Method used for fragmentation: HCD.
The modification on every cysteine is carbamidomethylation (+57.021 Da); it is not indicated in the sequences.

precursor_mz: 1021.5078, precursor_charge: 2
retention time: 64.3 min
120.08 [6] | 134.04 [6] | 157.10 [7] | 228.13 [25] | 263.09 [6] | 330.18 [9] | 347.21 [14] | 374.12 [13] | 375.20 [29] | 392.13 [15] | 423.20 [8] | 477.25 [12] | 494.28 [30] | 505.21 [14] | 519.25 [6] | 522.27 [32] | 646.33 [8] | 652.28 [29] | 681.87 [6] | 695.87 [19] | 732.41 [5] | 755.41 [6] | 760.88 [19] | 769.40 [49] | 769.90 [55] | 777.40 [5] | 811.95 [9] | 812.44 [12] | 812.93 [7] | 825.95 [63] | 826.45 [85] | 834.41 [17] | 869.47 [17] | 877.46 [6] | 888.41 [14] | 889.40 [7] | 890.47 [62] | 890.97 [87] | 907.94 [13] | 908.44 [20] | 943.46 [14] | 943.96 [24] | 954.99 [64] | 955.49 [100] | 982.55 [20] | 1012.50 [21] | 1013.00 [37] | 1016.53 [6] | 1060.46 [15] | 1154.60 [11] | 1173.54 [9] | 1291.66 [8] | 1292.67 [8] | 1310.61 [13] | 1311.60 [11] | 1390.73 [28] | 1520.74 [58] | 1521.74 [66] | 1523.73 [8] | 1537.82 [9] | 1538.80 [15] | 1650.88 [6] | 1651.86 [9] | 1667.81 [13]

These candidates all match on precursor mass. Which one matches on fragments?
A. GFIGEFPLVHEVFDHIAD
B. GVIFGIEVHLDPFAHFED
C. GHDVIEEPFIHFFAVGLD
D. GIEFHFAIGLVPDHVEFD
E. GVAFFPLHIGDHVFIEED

E. Matched b and y ions stand at 5 for A, 6 for B, 5 for C, 2 for D and 32 for E.

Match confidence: 99%
Peak annotations: 134.04 y1, 263.09 y2, 392.13 y3, 505.21 y4, 652.28 y5, 888.41 y7, 1060.46 y9, 1173.54 y10, 1310.61 y11, 1520.74 y13, 760.88 y13++, 1667.81 y14, 834.41 y14++, 907.94 y15++, 943.46 y16++, 157.10 b2, 228.13 b3, 375.20 b4, 522.27 b5, 732.41 b7, 869.47 b8, 982.55 b9, 1154.60 b11, 1291.66 b12, 646.33 b12++, 1390.73 b13, 695.87 b13++, 769.40 b14++, 1650.88 b15, 825.95 b15++, 890.47 b16++, 954.99 b17++, 374.12 y3-H2O, 347.21 a4, 494.28 a5, 1012.50 precursor-H2O++, 423.20 HIGD internal, 519.25 FIEE internal, 120.08 immonium F, 769.90 b14++ M+1, 826.45 b15++ M+1, 890.97 b16++ M+1, 908.44 y15++ M+1, 943.96 y16++ M+1, 955.49 b17++ M+1, 1013.00 precursor-H2O++ M+1, 1292.67 b12 M+1, 1521.74 y13 M+1